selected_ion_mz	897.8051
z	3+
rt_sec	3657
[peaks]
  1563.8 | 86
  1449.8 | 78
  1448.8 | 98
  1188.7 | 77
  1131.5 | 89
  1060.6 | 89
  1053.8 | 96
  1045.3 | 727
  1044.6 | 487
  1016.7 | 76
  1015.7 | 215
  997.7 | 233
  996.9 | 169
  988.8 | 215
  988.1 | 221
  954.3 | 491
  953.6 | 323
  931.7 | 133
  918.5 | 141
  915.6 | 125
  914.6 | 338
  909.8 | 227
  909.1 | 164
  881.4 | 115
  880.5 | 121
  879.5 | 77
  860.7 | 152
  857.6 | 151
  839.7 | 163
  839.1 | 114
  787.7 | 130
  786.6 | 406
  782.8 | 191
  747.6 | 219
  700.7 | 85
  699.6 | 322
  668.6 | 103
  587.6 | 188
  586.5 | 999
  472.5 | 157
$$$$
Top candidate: PIDGGPPILAEQFLDITGASINPAER
Confidence: 99%
Theoretical neutral mass: 2690.3915 Da | Precursor error: +0.7 ppm | Share of listed intensity explained: 62% | Cleavages seen: 14 of 25 | Organism: Chlamydomonas reinhardtii | Neutral mass: 2690.393 Da | Order not fixed by the main ion series: P1-I8, L14-D15, P23-R26
Ion assignments: 472.5 y4; 586.5 y5; 699.6 y6; 786.6 y7; 857.6 y8; 914.6 y9; 1015.7 y10; 747.6 b8; 860.7 b9; 931.7 b10; 1060.6 b11; 1188.7 b12; 668.6 b13++; 782.8 b15++; 839.1 b16++; 953.6 b19++; 1053.8 b21++; 909.1 b18-H2O++; 1044.6 b21-H2O++; 587.6 y5 13C; 700.7 y6 13C; 787.7 y7 13C; 915.6 y9 13C; 1016.7 y10 13C

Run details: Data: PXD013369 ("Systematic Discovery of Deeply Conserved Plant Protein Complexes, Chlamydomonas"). The sample was prepared from Chlamydomonas reinhardtii. Sample details: run type: fraction series; material: whole cells; fraction: 50. Enzyme: trypsin. Frag. method: CID. Fragments were measured at unit resolution, so match them within 0.5 m/z.